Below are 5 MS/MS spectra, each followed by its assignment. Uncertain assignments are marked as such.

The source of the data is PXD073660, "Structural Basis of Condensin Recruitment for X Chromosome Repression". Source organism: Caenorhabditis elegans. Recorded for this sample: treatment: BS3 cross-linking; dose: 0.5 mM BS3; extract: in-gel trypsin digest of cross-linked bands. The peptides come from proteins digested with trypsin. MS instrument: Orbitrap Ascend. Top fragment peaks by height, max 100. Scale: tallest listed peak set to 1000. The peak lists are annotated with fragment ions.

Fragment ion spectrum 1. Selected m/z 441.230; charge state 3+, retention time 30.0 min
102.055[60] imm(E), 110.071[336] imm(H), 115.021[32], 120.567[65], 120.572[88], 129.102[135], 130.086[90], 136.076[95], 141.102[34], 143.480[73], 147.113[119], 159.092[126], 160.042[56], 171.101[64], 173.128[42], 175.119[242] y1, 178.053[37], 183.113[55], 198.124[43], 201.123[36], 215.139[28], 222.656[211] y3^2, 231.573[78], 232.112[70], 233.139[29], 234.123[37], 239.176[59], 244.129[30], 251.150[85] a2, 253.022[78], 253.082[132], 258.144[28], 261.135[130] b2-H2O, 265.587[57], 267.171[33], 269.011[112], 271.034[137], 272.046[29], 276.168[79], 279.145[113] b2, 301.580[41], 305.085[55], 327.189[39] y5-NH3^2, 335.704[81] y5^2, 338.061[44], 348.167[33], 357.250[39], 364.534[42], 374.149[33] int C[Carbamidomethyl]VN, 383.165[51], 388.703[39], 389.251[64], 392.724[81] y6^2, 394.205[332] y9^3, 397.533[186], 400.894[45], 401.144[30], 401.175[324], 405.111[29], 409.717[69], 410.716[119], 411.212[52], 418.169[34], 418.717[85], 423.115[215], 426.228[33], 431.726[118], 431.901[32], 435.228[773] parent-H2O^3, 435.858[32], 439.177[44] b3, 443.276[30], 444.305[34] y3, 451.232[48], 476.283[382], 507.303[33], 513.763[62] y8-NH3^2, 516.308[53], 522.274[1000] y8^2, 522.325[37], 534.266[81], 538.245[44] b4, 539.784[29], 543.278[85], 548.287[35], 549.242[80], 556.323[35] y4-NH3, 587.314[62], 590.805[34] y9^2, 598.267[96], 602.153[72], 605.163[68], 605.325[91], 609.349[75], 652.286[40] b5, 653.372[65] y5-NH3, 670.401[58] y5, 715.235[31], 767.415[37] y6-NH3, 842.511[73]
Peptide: [Formyl]-IHC[Carbamidomethyl]VNPEIRR (90%)
Measured neutral mass: 1320.668 Da

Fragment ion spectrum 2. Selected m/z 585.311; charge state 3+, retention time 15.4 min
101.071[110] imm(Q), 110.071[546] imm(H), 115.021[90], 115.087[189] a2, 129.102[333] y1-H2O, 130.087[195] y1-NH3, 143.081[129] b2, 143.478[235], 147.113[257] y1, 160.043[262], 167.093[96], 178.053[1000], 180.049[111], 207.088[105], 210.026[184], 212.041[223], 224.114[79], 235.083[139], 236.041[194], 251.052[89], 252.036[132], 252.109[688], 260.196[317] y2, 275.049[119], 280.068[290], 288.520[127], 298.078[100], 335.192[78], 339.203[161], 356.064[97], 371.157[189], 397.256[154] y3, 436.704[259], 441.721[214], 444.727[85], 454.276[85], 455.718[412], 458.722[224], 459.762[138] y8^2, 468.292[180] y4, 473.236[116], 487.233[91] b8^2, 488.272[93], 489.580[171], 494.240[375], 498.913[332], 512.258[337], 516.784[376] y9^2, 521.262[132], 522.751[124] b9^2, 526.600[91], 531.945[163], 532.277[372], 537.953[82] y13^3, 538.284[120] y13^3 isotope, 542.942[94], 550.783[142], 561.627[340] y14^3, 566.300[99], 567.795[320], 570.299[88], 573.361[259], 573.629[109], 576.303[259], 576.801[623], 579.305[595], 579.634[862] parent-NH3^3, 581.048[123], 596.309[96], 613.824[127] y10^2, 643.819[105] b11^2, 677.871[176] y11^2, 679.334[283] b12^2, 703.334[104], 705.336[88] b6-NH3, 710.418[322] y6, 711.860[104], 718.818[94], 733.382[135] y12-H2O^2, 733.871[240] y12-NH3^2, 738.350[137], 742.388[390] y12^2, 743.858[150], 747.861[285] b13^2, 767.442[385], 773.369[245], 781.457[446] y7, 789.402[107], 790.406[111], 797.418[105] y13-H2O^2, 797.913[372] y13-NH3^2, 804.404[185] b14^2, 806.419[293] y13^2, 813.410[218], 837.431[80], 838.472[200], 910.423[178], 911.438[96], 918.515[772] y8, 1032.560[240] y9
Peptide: AAQEKH[Carbamidomethyl]NHALEAHLK (80%) or AAQEK[Carbamidomethyl]HNHALEAHLK (10%)
Same sequence; the site is what is uncertain.
Measured neutral mass: 1752.911 Da

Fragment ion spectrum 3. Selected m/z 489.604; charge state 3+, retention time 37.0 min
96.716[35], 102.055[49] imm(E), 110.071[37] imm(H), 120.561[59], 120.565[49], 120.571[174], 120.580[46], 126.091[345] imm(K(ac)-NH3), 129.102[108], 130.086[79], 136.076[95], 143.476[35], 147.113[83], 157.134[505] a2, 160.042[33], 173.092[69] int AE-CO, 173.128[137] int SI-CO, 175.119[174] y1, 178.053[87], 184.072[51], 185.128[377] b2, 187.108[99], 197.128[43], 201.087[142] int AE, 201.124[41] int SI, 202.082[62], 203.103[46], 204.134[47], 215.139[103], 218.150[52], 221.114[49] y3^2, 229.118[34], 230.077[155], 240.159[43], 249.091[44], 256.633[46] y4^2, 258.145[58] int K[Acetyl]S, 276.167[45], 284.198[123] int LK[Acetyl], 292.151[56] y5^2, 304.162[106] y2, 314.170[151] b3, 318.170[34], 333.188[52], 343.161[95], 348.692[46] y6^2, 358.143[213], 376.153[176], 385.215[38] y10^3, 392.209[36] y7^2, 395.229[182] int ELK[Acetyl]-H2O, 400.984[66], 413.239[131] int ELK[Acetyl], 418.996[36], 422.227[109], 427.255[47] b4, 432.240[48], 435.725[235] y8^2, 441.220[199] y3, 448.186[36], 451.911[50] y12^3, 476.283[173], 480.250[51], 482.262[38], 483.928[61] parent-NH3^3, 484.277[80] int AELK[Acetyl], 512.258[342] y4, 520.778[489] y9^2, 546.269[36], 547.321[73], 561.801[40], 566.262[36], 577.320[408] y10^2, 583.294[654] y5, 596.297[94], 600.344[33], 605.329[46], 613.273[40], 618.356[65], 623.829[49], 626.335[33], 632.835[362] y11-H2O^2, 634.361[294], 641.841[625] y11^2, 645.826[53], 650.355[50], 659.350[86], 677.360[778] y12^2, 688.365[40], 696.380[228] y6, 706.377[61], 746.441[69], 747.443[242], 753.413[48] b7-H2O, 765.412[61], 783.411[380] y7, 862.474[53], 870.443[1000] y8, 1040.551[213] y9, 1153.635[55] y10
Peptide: IAELK[Acetyl]SSIAAHER (90%)
Measured neutral mass: 1465.790 Da

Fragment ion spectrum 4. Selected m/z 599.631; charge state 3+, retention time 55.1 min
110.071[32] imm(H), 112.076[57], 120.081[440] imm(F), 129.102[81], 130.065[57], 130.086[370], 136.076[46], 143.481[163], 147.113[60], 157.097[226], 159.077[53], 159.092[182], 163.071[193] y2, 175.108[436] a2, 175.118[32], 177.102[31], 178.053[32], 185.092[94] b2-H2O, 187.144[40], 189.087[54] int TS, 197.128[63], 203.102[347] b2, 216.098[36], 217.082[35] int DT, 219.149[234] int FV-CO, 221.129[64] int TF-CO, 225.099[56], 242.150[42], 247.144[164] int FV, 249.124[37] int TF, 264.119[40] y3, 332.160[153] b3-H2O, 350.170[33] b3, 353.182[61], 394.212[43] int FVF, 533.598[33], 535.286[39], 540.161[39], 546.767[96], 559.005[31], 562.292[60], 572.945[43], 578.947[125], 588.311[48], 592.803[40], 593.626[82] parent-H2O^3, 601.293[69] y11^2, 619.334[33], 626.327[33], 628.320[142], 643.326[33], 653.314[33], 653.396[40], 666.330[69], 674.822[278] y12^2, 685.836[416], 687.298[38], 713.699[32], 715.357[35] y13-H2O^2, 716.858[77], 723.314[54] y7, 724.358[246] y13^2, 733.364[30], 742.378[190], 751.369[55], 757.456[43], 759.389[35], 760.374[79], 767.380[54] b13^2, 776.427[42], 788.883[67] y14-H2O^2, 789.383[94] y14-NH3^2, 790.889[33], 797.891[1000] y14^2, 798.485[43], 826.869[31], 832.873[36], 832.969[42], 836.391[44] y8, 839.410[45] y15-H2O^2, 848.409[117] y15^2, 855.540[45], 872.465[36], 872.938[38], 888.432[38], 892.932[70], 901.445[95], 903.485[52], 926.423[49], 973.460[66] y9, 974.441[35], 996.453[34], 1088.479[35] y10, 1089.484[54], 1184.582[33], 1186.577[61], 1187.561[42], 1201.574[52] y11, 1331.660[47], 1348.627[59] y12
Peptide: TTFVFLDHLKDTDTSG (99%)
Measured neutral mass: 1795.871 Da

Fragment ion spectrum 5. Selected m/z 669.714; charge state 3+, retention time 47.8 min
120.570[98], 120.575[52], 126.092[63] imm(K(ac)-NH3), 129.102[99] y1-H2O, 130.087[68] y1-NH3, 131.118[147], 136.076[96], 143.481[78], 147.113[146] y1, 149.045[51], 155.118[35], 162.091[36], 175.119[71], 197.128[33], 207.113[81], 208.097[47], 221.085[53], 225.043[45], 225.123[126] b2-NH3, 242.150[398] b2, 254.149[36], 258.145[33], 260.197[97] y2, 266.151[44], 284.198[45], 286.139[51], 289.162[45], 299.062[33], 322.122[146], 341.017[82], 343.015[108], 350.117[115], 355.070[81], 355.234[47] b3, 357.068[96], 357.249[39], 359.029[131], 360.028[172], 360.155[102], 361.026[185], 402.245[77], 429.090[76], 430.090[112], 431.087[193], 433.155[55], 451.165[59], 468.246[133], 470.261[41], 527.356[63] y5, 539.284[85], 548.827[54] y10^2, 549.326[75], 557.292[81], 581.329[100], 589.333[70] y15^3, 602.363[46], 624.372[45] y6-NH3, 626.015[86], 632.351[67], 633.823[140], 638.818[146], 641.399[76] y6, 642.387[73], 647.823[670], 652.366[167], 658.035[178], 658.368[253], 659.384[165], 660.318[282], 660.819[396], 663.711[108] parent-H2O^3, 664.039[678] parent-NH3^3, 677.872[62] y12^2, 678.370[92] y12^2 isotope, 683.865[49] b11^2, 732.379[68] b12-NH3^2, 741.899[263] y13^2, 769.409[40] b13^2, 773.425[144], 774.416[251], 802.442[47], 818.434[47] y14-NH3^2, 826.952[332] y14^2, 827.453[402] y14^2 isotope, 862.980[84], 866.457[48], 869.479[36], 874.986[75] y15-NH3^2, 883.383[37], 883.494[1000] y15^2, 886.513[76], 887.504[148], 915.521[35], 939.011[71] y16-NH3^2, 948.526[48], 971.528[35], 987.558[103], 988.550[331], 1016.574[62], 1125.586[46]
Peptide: LQLK[Acetyl]QEEIRADNGPIIK (90%)
Measured neutral mass: 2006.120 Da